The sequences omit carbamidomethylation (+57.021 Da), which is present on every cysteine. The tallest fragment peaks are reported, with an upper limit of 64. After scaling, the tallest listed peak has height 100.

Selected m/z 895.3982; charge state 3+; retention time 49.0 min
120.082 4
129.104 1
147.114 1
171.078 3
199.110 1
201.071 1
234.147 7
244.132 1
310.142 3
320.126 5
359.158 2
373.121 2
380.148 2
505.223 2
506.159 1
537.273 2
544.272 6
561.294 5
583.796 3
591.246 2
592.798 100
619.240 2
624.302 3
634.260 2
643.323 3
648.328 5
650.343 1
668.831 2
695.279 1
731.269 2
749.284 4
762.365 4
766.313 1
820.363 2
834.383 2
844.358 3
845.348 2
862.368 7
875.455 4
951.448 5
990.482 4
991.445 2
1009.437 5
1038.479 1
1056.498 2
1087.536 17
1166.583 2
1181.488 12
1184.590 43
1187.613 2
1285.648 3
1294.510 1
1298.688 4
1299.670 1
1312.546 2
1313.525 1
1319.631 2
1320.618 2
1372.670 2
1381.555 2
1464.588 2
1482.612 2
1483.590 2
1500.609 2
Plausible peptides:
1. SGVDQM(ox)DLFGDMSTPPDLNSPTESK (very strong)
PTMs: oxidation on M6
Elemental formula: C111H174N28O45S2
Calculated mass: 2683.1629 Da
Mass error: +3.7 ppm
Explained intensity: 85%
Cleavages seen: 18 of 24
Protein match: Disabled homolog 2 (DAB2, P98082)
Position in protein: 208-232
Protein's organism: Homo sapiens
Precursor neutral mass: 2683.173 Da
Order taken from the database: S1-V3, Q5-M6, G10-D11, P21-E23
Fragment assignments:
120.082 4 immonium F
129.104 1 y1-H2O
147.114 1 y1
171.078 3 unknown
199.110 1 internal TP
201.071 1 unknown
234.147 7 y2
244.132 1 b3
310.142 3 internal PPD
320.126 5 internal FGD
359.158 2 b4
373.121 2 unknown
380.148 2 unknown
505.223 2 unknown
506.159 1 internal DQM(ox)D
537.273 2 internal PPDLN
544.272 6 y10++
561.294 5 y5
583.796 3 y11-H2O++
591.246 2 unknown
592.798 100 y11++
619.240 2 unknown
624.302 3 internal PPDLNS
634.260 2 b6
643.323 3 y12++
648.328 5 y6
650.343 1 unknown
668.831 2 unknown
695.279 1 unknown
731.269 2 b7-H2O
749.284 4 b7
762.365 4 y7
766.313 1 unknown
820.363 2 unknown
834.383 2 unknown
844.358 3 b8-H2O
845.348 2 b8-NH3
862.368 7 b8
875.455 4 y8
951.448 5 unknown
990.482 4 y9
991.445 2 unknown
1009.437 5 b9
1038.479 1 unknown
1056.498 2 unknown
1087.536 17 y10
1166.583 2 y11-H2O
1181.488 12 b11
1184.590 43 y11
1187.613 2 unknown
1285.648 3 y12
1294.510 1 b12-H2O
1298.688 4 unknown
1299.670 1 unknown
1312.546 2 unknown
1313.525 1 unknown
1319.631 2 unknown
1320.618 2 unknown
1372.670 2 y13
1381.555 2 b13-H2O
1464.588 2 unknown
1482.612 2 b14-H2O
1483.590 2 b14-NH3
1500.609 2 b14

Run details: The sample material stems from Homo sapiens. Proteins were proteolysed with trypsin. Fragmentation | HCD.